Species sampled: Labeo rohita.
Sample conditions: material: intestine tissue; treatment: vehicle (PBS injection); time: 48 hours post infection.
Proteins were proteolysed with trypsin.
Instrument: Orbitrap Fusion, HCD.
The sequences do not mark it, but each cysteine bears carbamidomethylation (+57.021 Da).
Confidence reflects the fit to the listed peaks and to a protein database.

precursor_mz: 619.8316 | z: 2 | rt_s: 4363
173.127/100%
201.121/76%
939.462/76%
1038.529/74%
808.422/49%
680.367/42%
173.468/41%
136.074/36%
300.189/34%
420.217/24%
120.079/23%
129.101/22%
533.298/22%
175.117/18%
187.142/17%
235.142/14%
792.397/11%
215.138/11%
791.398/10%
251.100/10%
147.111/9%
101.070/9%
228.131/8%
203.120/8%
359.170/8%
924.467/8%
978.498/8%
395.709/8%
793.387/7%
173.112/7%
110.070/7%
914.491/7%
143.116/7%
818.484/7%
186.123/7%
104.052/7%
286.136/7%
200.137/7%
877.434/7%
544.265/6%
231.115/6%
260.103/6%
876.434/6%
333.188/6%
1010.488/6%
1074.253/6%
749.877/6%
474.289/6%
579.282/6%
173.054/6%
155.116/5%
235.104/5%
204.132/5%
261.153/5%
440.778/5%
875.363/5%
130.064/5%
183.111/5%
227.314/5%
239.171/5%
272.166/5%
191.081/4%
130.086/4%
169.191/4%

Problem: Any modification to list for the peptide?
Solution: Modifications to report: none.

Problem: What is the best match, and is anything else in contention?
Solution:
  TVVMQFLSSAR | almost certain

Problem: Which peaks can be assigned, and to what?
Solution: 173.127 a2, 201.121 b2, 939.462 y8, 1038.529 y9, 808.422 y7, 680.367 y6, 300.189 b3, 420.217 y4, 120.079 F immonium, 533.298 y5, 175.117 y1, 791.398 y7-NH3, 101.070 Q immonium, 203.120 internal-VM-CO, 359.170 internal-VMQ, 395.709 y7-H2O^2, 104.052 M immonium, 231.115 internal-VM, 260.103 internal-MQ, 333.188 y3, 183.111 b2-H2O

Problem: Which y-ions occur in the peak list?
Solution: y1, y3, y4, y5, y6, y7, y8 and y9.

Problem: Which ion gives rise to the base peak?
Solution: The peak at m/z 173.127 is the ion a2, which here means the first 2 residues (TV), charge 1+, minus CO.

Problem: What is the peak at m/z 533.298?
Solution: For m/z 533.298, the assignment is y5: the last 5 residues (LSSAR), charge 1+.